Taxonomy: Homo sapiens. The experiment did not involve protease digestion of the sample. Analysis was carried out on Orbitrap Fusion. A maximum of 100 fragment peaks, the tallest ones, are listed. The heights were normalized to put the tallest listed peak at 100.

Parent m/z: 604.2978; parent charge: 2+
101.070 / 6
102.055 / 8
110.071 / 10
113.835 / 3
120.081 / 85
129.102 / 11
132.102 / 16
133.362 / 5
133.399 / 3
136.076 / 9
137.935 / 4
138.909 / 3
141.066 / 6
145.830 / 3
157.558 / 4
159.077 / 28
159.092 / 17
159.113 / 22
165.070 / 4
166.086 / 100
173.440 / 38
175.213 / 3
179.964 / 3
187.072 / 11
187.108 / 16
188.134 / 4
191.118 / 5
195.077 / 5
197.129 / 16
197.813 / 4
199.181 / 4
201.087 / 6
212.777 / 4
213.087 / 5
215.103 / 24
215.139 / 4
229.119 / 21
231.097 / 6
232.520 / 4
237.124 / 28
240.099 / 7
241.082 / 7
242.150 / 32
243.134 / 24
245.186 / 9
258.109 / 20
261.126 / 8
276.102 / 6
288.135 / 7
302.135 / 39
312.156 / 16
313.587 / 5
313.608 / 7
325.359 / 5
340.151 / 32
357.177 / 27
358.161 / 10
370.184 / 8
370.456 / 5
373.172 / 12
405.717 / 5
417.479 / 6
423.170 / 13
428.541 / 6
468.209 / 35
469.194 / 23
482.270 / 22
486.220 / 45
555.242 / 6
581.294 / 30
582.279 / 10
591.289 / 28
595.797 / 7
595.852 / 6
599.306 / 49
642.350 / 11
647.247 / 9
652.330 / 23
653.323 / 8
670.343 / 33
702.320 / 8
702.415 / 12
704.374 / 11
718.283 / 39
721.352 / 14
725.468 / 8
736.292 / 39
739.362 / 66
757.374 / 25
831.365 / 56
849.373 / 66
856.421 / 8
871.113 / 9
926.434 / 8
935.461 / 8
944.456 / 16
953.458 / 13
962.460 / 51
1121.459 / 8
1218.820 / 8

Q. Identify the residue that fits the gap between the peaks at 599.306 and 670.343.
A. Gap: 71.037 | Match: alanine (A) | Residue mass: 71.037

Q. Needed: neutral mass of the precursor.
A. Mass (neutral) 1206.581 Da, computed as (m/z − 1.00728) × 2.

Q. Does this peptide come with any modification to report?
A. Negative.

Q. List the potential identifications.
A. QEVEIASVDAF (confidence 99%)

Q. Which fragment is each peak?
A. 166.09 -> y1 | 237.12 -> y2 | 258.11 -> b2 | 357.18 -> b3 | 486.22 -> b4 | 599.31 -> b5 | 670.34 -> b6 | 757.37 -> b7 | 240.10 -> b2-H2O | 241.08 -> b2-NH3 | 340.15 -> b3-NH3 | 468.21 -> b4-H2O | 469.19 -> b4-NH3 | 581.29 -> b5-H2O | 582.28 -> b5-NH3 | 652.33 -> b6-H2O | 739.36 -> b7-H2O | 953.46 -> b9-H2O | 101.07 -> a1 | 642.35 -> a6 | 141.07 -> int(AS-H2O) | 159.08 -> int(AS) | 159.11 -> int(SV-CO) | 187.07 -> int(DA) | 187.11 -> int(SV) | 215.10 -> int(VD) | 215.14 -> int(EI-CO) | 229.12 -> int(EV) | 243.13 -> int(EI) | 302.14 -> int(SVD) | 358.16 -> int(EVE) | 373.17 -> int(ASVD) | 102.06 -> immonium E | 120.08 -> immonium F